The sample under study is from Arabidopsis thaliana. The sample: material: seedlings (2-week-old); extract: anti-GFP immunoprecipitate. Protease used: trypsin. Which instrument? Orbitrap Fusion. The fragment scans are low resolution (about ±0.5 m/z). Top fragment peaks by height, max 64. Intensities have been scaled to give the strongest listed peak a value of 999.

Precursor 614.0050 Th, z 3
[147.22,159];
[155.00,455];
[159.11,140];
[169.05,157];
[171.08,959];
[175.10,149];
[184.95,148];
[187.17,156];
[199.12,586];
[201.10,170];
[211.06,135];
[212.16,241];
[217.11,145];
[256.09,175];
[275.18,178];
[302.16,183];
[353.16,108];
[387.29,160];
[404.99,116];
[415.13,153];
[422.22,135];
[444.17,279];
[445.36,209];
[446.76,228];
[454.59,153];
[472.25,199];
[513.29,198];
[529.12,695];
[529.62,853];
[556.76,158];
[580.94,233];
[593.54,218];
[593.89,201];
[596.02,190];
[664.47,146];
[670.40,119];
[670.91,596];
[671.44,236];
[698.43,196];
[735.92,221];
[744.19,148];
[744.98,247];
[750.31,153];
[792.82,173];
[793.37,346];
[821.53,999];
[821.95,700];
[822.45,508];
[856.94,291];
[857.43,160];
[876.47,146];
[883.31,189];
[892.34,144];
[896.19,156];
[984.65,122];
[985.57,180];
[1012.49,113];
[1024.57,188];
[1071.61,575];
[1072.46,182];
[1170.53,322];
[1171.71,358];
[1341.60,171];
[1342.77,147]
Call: (+26)-TAGPFGIVSGTKFEFKK [0.85]; else something else [0.15]
Explained intensity: 41%
Cleavages seen: 12 of 16
Observed mass: 1838.993 Da
Peak identities: 147.22 [y(1)]; 171.08 [a(2)]; 199.12 [b(2)]; 256.09 [b(3)]; 275.18 [y(2)]; 353.16 [b(4)]; 422.22 [y(3)]; 472.25 [a(5)]; 529.12 [y(14)³⁺]; 670.40 [b(7)]; 670.91 [y(12)²⁺]; 698.43 [y(5)]; 793.37 [y(14)²⁺]; 821.53 [y(15)²⁺]; 856.94 [y(16)²⁺]; 984.65 [y(8)]; 1071.61 [y(9)]; 1072.46 [y(9) 13C]; 1170.53 [y(10)]